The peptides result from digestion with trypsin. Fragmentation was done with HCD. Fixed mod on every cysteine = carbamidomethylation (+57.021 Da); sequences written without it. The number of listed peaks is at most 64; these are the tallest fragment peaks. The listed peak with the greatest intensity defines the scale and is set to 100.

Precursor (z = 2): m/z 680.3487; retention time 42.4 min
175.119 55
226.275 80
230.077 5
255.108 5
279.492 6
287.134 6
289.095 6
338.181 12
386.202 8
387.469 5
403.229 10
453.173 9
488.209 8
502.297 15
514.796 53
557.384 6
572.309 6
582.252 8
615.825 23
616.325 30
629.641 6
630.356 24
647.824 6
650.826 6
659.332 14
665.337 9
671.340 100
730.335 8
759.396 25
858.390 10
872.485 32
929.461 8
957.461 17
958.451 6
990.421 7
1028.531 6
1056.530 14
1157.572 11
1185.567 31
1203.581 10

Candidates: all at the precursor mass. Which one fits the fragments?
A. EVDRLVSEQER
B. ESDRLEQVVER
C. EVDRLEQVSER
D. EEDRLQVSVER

Which one? B, ESDRLEQVVER.

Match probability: 99%
Labelled peaks:
  175.119 y1+
  287.134 y2-NH3+
  386.202 y3-NH3+
  403.229 y3+
  488.209 b4+
  502.297 y4+
  514.796 y8++
  572.309 y9++
  615.825 y10++
  616.325 y10++ isotope
  630.356 y5+
  671.340 parent-H2O++
  730.335 b6+
  759.396 y6+
  858.390 b7+
  872.485 y7+
  929.461 a8+
  957.461 b8+
  1028.531 a9+
  1056.530 b9+
  1157.572 a10+
  1185.567 b10+